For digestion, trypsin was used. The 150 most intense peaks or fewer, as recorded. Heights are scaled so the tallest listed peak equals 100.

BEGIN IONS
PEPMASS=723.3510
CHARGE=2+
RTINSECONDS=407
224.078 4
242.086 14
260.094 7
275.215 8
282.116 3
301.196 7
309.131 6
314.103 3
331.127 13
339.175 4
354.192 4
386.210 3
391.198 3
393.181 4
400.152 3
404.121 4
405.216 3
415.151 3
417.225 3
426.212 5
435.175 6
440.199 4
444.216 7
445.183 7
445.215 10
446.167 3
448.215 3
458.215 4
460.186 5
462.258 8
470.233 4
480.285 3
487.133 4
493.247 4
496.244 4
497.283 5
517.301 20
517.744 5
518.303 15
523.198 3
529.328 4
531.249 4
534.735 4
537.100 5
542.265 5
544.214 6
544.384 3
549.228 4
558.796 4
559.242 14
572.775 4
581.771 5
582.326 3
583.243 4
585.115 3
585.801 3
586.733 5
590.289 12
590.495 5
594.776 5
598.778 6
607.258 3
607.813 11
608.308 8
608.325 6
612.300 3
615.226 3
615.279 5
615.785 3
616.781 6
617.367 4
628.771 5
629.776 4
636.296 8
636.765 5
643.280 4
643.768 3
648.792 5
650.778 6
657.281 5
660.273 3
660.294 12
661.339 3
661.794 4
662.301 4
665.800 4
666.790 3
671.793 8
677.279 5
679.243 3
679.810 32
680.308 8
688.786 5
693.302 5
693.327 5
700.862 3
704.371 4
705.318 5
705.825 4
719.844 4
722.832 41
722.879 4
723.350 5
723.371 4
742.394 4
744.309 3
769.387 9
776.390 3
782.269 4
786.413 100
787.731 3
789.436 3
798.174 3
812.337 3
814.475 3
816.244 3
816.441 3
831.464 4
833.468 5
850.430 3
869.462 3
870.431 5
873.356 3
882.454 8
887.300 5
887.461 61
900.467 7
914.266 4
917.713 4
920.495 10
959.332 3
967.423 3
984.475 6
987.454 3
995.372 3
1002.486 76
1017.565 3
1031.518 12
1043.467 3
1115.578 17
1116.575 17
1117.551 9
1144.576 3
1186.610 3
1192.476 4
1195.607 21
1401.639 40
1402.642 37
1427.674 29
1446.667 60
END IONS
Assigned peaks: b3 = 260.094 | b4 = 331.127 | b5 = 444.216 | b6 = 559.242 | y5 = 590.289 | internal PVENTA = 612.300 | b7 = 660.294 | precursor²⁺ = 723.350 | y7-NH3 = 769.387 | y7 = 786.413 | y8-H2O = 869.462 | y8-NH3 = 870.431 | y8 = 887.461 | b10-H2O = 967.423 | y9-H2O = 984.475 | y9 = 1002.486 | y10 = 1115.578 | y10 isotope = 1116.575 | y11 = 1186.610
What it could be:
- DSGALDTPVENTAR (probable, 90%)
Modified residues: none | Molecular formula: C58H96N18O25 | Calculated monoisotopic mass: 1444.6794 Da | Explained intensity: 30% | Backbone bonds with an ion: 6 of 13 | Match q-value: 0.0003 | Stretches of unproven order: D1-G3, P8-V9, E10-R14